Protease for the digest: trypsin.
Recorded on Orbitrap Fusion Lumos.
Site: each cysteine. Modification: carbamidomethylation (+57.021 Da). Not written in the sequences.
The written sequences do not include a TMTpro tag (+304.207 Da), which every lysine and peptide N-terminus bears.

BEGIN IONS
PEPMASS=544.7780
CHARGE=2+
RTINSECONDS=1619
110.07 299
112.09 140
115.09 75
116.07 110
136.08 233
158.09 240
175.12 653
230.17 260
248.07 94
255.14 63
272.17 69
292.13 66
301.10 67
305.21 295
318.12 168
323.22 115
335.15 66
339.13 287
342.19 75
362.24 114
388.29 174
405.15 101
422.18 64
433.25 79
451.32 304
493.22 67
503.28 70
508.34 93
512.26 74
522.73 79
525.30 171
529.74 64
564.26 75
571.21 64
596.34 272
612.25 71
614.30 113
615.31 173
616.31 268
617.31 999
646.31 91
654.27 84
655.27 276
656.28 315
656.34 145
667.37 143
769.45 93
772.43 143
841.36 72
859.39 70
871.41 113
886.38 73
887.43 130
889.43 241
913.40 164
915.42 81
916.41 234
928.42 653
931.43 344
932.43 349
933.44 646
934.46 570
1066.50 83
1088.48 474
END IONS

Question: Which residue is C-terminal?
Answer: Arginine, written R.

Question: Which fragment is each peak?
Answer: 175.12 y1 +R, 335.15 y2 +C, 422.18 y3 +S, 493.22 y4 +A, 564.26 y5 +A, 362.24 b1 +G, 525.30 b2 +Y, 596.34 b3 +A, 667.37 b4 +A, 158.09 y1-NH3, 318.12 y2-NH3, 405.15 y3-NH3, 112.09 R-NH3 immonium, 136.08 Y immonium, 305.21 tag ion

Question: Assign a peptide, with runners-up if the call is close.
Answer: GYAASCR, 99%

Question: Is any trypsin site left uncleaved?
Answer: None.